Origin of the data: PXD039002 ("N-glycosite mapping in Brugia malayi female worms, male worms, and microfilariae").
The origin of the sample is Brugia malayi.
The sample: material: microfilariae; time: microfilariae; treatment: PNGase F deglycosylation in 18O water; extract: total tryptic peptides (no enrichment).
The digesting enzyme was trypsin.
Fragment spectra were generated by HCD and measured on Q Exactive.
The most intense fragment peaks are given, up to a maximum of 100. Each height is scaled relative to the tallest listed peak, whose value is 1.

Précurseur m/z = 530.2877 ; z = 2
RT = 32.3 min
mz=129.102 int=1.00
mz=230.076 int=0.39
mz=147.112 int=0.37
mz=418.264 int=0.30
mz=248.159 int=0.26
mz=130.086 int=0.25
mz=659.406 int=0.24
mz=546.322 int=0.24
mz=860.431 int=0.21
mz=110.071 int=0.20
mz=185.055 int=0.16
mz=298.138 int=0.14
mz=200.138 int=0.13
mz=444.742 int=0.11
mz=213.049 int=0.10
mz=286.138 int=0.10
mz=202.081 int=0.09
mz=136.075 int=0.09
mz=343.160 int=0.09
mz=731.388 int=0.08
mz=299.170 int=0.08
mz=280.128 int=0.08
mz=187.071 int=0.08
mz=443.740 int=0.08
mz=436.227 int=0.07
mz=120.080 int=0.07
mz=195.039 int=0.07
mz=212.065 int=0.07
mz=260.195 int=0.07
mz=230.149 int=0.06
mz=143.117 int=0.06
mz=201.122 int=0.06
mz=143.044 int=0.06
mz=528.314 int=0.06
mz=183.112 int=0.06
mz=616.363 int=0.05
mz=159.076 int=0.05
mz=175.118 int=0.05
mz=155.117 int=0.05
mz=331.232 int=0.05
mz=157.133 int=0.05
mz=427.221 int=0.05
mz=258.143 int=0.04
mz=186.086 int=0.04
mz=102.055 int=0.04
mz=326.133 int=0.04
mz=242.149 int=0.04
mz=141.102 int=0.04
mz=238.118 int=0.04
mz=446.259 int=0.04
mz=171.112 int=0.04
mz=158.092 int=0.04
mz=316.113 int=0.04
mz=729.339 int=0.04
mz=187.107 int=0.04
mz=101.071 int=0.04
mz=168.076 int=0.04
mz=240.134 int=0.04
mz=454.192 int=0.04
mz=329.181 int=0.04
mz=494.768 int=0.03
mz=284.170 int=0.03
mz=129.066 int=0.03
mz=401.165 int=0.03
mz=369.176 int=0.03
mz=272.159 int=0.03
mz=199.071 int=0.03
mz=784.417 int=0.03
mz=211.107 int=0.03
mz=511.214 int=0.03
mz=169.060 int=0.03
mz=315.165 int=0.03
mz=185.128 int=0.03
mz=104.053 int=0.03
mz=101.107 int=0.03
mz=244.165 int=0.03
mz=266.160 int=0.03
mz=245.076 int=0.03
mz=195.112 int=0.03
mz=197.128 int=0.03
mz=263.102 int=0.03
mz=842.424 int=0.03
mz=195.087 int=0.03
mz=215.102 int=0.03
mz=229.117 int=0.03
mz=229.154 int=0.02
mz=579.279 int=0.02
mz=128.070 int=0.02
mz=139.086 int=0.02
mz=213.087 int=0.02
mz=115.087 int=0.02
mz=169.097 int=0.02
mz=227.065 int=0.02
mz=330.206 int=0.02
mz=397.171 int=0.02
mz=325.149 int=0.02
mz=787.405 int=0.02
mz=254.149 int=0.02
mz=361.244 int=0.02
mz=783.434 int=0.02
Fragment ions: 147.112: y1 +K, 260.195: y2 +L, 331.232: y3 +A, 446.259: y4 +D, 616.363: y6 +AV, 731.388: y7 +D, 860.431: y8 +E, 494.768: y9++ +K, 200.138: b2 +AK, 329.181: b3 +E, 729.339: b7, 129.102: y1-H2O, 130.086: y1-NH3, 842.424: y8-H2O, 183.112: b2-NH3, 101.107: immonium K, 102.055: immonium E
Best candidate: AKEDAVDALK
Match confidence: 99%
Modifications: none
Elemental formula: C45H78N12O17
Monoisotopic mass: 1058.5608 Da
Error: +0.1 ppm
Intensity explained: 33%
Cleavages seen: 8 of 9
Protein: Bm10912, isoform f (Bm10912, A0A1I9G4T4)
Location: 531-540
Organism: Brugia malayi
Measured neutral mass: 1058.561 Da